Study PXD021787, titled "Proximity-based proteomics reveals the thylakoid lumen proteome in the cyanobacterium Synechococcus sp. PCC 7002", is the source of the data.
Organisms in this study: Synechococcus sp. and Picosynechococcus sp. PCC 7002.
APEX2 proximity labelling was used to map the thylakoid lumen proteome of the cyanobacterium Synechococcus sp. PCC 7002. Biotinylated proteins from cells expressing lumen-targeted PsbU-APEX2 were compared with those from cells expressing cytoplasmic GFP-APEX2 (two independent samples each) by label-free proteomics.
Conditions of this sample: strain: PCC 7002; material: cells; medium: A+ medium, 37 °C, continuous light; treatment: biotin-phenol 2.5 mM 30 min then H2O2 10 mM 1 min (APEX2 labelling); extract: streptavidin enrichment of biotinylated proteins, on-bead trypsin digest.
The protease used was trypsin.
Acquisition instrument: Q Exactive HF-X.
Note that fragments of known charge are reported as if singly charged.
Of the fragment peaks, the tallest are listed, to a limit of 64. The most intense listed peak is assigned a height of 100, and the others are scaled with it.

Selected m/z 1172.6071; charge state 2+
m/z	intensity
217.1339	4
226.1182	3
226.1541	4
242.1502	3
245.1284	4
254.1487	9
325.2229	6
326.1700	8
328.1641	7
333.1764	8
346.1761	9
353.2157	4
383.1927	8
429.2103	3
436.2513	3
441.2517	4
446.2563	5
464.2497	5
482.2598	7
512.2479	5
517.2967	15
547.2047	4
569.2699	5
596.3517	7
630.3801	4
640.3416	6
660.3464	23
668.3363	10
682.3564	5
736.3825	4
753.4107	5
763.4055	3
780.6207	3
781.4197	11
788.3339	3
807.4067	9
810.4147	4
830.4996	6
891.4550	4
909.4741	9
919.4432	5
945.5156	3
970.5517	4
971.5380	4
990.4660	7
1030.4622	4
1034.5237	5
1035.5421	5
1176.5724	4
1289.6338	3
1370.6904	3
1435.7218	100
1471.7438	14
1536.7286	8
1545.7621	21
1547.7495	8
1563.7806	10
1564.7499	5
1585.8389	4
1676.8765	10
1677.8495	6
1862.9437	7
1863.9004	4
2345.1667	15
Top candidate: VGPVEWLQPYTEDSLIALGEK (99%)
Formula: C108H166N24O34
Monoisotopic mass: 2343.1998 Da
Error: -0.1 ppm
Intensity explained: 59%
Source protein: Ferrochelatase (hemH, B1XL79)
Residues: 239-259
Stretches of unproven order: V1-P3, P9-E12, S14-L15, G19-K21
Peaks accounted for: y3 333.1764 | y4 446.2563 | y5 517.2967 | y6 630.3801 | y8 830.4996 | y9 945.5156 | y13 1435.7218 | y14 1563.7806 | y15 1676.8765 | y16 1862.9437 | b3 254.1487 | b4 353.2157 | b5 482.2598 | b6 668.3363 | b7 781.4197 | b8 909.4741 | y14-H2O 1545.7621 | b5-H2O 464.2497 | b7-H2O 763.4055 | b8-H2O 891.4550 | a3 226.1541 | a4 325.2229 | a6 640.3416 | internal-QP 226.1182 | internal-LQ 242.1502 | internal-PVE 326.1700 | internal-GPVE 383.1927 | internal-EWL 429.2103 | internal-PVEW 512.2479